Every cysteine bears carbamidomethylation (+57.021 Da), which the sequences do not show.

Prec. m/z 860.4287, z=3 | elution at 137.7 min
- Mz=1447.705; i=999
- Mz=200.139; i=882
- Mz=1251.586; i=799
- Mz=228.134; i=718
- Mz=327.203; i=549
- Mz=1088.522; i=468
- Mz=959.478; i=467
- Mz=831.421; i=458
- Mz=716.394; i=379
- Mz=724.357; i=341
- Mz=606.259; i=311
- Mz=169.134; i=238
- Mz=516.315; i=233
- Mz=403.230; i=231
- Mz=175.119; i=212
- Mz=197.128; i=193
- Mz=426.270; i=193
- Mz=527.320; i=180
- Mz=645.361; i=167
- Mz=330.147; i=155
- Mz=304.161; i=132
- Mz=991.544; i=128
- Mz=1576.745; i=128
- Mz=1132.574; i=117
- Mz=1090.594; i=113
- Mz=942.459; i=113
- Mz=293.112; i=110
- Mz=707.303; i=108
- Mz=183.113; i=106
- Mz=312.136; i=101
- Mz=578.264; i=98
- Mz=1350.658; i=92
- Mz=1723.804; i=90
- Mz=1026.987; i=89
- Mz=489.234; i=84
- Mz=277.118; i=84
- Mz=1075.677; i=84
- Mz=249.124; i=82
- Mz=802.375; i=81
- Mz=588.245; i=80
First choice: NIVVTPMTFEPVYEQDAEIVER [firm]
Elemental formula: C115H179N27O38S | Matched intensity: 92% | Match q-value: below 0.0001 | Species: Aquifex aeolicus | Order not shown by the fragments: N1-I2, P6-T8
Labelled peaks: {"y1+": 175.119, "y2+": 304.161, "y3+": 403.230, "y4+": 516.315, "y5+": 645.361, "y6+": 716.394, "y7+": 831.421, "y8+": 959.478, "y9+": 1088.522, "y10+": 1251.586, "y11+": 1350.658, "y12+": 1447.705, "y12++": 724.357, "y13+": 1576.745, "y14+": 1723.804, "y17++": 1026.987, "b2+": 228.134, "b3+": 327.203, "b4+": 426.270, "b5+": 527.320, "b10+": 1132.574, "y8-NH3+": 942.459, "a2+": 200.139, "int PV-CO": 169.134, "int PV": 197.128, "int TF": 249.124, "int FE": 277.118, "int YE": 293.112, "int TPM-H2O": 312.136, "int TPM": 330.147, "int EPVY": 489.234, "int PMTFE": 606.259}

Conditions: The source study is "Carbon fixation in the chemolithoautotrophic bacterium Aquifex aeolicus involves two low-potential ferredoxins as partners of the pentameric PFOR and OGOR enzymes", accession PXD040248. The sample is from Aquifex aeolicus. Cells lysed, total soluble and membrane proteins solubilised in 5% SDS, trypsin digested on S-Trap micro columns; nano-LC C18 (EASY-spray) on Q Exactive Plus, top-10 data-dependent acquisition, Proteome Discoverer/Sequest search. Conditions of this sample: strain: VF5; material: cells; medium: SME mineral medium with thiosulfate under H2/CO2; time: late exponential phase; extract: total protein extract (5% SDS), S-Trap digestion. Digestion protease: trypsin. Acquired with HCD fragmentation.